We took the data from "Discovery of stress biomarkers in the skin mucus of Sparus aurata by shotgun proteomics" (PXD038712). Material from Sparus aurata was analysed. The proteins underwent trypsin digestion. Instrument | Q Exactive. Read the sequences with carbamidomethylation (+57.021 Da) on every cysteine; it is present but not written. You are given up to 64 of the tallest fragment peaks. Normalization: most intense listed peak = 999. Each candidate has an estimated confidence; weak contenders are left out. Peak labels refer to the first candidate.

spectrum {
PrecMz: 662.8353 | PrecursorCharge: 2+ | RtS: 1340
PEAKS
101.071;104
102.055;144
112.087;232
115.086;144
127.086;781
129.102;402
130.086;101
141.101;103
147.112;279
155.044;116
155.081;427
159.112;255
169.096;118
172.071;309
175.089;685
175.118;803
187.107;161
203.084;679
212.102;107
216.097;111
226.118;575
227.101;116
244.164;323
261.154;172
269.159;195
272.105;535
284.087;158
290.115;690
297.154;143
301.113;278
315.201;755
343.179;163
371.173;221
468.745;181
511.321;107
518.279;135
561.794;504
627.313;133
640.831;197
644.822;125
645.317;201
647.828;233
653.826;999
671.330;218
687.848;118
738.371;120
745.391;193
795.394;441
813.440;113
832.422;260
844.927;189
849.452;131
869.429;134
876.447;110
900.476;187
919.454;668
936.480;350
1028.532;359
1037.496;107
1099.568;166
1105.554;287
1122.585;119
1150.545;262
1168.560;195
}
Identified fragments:
* 175.118 = y1+ +R
* 849.452 = y8+
* 936.480 = y9+ +S
* 468.745 = y9++
* 518.279 = y10++ +V
* 1122.585 = y11+ +S
* 561.794 = y11++
* 627.313 = y12++ +M
* 203.084 = b2+ +AM
* 290.115 = b3+ +S
* 1150.545 = b12+
* 745.391 = y7-NH3+
* 832.422 = y8-NH3+
* 919.454 = y9-NH3+
* 1105.554 = y11-NH3+
* 272.105 = b3-H2O+
* 371.173 = b4-H2O+
* 175.089 = a2+
* 653.826 = precursor-H2O++
* 159.112 = int. SV-CO
* 169.096 = int. SV-H2O
* 187.107 = int. SV
* 112.087 = immonium R-NH3
Candidate: AMSVSSSSSGIRR
Confidence: near certain
Mods: none; Theoretical neutral mass: 1323.6565 Da; Explained intensity: 48%; Cleavages seen: 6 of 12; Protein match: Keratin 4 (LOC115583917, A0A671XAX9)